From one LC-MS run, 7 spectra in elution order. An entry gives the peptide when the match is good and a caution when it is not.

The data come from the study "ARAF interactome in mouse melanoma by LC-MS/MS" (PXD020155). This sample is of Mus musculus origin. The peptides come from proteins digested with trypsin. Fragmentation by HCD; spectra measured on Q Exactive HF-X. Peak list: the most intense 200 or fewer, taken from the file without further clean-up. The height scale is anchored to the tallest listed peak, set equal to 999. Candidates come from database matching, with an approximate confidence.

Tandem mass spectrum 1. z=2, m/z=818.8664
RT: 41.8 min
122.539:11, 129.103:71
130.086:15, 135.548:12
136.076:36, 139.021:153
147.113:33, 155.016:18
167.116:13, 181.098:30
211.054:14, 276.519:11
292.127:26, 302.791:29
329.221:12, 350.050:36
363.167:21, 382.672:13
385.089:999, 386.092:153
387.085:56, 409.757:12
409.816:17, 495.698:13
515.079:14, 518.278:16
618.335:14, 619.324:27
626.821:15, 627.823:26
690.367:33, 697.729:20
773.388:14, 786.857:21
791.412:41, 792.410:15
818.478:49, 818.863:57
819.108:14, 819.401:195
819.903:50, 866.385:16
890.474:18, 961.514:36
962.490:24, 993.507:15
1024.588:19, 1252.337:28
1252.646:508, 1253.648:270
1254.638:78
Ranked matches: unknown
Neutral mass: 1635.718 Da

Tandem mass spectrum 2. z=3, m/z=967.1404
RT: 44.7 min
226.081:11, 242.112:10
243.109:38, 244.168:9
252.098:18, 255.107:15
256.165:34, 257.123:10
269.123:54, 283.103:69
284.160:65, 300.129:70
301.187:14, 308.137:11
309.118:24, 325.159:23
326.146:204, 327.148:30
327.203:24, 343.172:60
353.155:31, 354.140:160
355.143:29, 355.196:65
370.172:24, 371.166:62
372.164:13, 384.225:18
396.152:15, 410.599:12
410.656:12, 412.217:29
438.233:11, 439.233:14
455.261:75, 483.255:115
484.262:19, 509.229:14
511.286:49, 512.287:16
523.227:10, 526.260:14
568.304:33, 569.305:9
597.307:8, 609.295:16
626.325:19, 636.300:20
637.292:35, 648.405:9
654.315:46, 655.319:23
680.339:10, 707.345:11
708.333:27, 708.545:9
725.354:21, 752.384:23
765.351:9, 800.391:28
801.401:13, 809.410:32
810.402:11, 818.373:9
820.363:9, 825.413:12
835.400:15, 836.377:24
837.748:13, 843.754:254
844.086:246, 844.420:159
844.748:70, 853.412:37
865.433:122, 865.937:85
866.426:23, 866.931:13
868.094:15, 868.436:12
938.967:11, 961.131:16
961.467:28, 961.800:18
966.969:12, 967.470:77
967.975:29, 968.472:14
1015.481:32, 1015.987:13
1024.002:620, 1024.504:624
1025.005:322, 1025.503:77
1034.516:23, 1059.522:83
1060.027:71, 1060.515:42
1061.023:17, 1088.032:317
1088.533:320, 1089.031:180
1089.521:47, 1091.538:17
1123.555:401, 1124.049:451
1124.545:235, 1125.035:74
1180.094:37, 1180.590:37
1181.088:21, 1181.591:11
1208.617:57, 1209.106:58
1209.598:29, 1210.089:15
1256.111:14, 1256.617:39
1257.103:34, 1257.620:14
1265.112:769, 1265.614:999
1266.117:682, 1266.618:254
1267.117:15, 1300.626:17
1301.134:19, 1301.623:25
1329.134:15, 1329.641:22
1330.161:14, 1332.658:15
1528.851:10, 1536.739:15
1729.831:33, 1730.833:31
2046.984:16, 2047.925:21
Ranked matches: no confident match
Neutral mass: 2898.399 Da

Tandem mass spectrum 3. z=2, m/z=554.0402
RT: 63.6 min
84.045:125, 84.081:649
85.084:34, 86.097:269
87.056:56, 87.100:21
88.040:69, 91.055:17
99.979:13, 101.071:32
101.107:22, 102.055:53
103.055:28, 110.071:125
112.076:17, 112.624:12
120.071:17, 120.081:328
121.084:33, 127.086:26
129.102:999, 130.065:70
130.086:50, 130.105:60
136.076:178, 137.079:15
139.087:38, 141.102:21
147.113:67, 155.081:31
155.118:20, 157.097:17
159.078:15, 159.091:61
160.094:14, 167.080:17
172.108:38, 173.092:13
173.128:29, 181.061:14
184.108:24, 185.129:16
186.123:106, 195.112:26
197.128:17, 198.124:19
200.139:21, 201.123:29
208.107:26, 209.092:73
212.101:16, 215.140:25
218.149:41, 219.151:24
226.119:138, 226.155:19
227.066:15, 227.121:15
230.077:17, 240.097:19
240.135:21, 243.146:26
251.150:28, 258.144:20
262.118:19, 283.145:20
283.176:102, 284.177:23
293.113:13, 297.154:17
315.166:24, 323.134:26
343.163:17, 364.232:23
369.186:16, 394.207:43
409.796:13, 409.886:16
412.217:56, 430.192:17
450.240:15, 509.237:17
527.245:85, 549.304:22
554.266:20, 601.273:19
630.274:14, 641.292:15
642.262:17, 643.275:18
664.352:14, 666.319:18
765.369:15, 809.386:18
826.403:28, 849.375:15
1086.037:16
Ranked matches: none found
Neutral mass: 1106.066 Da

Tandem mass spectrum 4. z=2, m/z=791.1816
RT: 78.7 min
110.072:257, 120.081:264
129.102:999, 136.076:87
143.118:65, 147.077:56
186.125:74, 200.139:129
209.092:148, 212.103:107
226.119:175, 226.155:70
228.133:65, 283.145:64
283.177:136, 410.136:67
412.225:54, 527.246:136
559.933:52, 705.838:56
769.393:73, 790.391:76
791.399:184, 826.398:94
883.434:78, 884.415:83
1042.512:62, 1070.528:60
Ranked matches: none found
Neutral mass: 1580.349 Da

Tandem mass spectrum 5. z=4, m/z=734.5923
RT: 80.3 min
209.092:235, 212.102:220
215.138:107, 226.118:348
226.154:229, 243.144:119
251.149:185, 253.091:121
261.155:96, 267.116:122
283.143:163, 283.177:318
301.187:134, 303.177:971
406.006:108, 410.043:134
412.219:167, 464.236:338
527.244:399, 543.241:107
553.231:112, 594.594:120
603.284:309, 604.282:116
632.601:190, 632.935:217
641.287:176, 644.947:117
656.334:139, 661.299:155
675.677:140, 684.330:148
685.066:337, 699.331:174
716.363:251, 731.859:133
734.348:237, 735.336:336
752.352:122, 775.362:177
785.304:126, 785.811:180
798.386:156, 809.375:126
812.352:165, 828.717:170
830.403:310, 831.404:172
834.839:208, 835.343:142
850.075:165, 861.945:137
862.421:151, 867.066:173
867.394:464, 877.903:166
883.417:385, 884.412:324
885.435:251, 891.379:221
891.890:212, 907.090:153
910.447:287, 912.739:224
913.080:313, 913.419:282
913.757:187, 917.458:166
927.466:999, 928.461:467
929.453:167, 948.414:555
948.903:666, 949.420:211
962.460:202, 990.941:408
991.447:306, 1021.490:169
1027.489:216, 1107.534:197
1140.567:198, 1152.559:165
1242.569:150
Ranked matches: none found
Neutral mass: 2934.340 Da

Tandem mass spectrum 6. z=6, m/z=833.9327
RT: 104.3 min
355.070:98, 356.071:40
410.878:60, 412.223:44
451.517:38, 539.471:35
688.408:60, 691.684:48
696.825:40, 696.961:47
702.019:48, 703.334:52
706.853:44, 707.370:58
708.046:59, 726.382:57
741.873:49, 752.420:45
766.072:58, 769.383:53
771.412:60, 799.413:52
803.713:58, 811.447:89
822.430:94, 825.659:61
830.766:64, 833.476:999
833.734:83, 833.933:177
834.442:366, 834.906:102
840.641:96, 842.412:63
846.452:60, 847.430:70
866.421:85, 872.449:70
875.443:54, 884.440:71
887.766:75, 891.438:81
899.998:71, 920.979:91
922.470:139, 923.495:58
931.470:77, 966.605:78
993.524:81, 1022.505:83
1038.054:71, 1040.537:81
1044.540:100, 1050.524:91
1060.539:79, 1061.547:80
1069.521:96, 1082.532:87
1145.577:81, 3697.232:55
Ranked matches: unidentified
Neutral mass: 4997.553 Da

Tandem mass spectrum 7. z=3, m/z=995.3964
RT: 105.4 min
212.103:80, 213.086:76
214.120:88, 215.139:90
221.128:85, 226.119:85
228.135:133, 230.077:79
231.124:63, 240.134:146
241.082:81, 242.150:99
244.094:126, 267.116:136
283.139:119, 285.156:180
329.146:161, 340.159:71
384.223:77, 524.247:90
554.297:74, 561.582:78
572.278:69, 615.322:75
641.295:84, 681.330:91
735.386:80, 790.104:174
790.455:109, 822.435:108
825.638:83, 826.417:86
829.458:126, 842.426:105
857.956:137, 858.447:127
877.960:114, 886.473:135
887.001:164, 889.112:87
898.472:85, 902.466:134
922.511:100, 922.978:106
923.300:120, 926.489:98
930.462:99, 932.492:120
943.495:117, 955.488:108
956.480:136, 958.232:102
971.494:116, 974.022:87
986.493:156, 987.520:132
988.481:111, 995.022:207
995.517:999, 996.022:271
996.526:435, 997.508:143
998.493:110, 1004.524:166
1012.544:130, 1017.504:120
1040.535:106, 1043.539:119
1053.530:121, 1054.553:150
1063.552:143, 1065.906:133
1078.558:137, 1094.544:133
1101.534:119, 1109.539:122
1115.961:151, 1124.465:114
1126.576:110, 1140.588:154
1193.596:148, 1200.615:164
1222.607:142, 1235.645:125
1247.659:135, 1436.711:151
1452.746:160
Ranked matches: no peptide assigned
Neutral mass: 2983.167 Da